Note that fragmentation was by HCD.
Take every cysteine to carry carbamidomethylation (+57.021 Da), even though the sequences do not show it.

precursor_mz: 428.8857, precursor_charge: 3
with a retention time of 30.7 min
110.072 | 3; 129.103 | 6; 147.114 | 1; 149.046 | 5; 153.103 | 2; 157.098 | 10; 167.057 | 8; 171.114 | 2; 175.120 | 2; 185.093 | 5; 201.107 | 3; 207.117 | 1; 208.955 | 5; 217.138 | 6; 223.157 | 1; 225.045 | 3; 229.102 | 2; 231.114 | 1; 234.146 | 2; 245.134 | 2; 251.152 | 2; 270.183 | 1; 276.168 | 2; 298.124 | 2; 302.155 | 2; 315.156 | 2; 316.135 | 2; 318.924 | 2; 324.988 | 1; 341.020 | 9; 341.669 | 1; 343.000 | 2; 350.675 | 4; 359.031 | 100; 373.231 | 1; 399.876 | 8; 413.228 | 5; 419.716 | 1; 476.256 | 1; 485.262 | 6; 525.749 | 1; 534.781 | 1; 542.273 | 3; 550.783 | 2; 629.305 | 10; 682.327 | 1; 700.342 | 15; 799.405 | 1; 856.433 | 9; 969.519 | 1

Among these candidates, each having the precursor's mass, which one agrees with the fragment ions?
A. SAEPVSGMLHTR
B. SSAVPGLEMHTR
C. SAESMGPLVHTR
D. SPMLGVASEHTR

D, sequence SPMLGVASEHTR. Count of matched b and y ions: 4 for A, 4 for B, 4 for C and 16 for D.

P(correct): 0.99
Assigned peaks: imm(H) = 110.072 | a2+ = 157.098 | y1+ = 175.120 | b2+ = 185.093 | y3++ = 207.117 | internal-LGV = 270.183 | y2+ = 276.168 | b3-H2O+ = 298.124 | internal-MLG = 302.155 | y5++ = 315.156 | b3+ = 316.135 | y6-H2O++ = 341.669 | y6++ = 350.675 | y11+++ = 399.876 | y3+ = 413.228 | y8-H2O++ = 419.716 | y9-H2O++ = 476.256 | y9++ = 485.262 | y4+ = 542.273 | y10++ = 550.783 | y5+ = 629.305 | y6-H2O+ = 682.327 | y6+ = 700.342 | y7+ = 799.405 | y8+ = 856.433 | y9+ = 969.519